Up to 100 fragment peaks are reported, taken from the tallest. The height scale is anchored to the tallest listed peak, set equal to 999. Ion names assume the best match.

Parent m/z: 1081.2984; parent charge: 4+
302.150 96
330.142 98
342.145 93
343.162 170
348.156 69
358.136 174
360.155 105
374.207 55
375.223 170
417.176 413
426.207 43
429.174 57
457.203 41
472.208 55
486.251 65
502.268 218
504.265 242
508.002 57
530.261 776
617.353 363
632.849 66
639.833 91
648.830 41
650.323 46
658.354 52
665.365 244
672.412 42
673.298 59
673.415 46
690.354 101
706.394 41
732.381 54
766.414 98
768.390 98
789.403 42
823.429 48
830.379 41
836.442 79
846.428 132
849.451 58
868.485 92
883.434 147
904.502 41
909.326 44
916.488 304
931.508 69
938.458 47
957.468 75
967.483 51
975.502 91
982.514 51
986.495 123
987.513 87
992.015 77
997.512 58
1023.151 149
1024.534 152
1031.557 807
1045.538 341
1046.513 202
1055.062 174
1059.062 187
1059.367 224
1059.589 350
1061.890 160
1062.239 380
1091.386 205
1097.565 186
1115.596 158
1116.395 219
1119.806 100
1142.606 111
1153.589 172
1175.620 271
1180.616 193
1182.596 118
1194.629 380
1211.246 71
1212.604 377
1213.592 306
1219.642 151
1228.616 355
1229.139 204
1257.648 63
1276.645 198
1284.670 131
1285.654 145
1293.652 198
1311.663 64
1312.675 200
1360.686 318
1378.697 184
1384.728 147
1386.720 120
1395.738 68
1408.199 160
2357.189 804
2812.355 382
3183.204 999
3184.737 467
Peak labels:
  375.223 y3
  504.265 y4
  617.353 y5
  732.381 y6
  846.428 y7
  1097.565 y19++
  2357.189 y20
  1228.616 y21++
  938.458 y24+++
  360.155 b3
  417.176 b4
  530.261 b5
  658.354 b6
  868.485 b8
  1031.557 b9
  1194.629 b10
  486.251 y4-H2O
  957.468 y8-NH3
  1219.642 y21-H2O++
  342.145 b3-H2O
  639.833 b11-NH3++
  1378.697 b12-H2O
  690.354 b12-NH3++
  502.268 a5
  302.150 int(PFG)
  343.162 int(IND)
  358.136 int(NDQ)
  374.207 int(PLY)
  429.174 int(AQND)
  457.203 int(NDQV)
Sequence: DPFGIKPLYYTTINDQVYFASERKSLMVAQNDIEIDK
Match confidence: 90%
PTMs: none
Chemical formula: C196H301N47O61S
Precursor mass error: +0.7 ppm
Neutral mass: 4321.164 Da

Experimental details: The sample: organism: Bacillus sp. Protein digestion was performed with trypsin.